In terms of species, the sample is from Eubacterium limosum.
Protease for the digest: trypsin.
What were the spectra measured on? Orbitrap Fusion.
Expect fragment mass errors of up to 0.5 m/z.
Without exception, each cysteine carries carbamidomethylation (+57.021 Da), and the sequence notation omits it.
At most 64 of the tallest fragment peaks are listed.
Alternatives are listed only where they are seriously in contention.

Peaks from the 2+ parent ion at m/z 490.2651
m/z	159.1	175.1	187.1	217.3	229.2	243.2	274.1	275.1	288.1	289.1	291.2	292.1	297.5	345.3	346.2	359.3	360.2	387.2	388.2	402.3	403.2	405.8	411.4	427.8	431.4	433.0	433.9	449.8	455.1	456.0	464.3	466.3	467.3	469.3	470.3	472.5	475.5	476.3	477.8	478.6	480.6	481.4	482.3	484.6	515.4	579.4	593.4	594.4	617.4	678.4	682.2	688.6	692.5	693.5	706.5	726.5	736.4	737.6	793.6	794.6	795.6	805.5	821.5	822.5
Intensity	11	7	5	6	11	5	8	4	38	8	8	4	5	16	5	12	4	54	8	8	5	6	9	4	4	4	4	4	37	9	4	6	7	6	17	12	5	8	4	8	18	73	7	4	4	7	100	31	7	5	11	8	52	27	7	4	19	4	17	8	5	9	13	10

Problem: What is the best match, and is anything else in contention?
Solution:
1) TGEVTFAVR: near certain

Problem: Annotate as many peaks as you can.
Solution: 175.1 y1; 274.1 y2; 345.3 y3; 593.4 y5; 692.5 y6; 821.5 y7; 411.4 y7^2; 159.1 b2; 288.1 b3; 387.2 b4; 706.5 b7; 805.5 b8; 470.3 b5-H2O; 678.4 a7; 481.4 p-H2O^2; 388.2 b4 M+1; 594.4 y5 M+1; 693.5 y6 M+1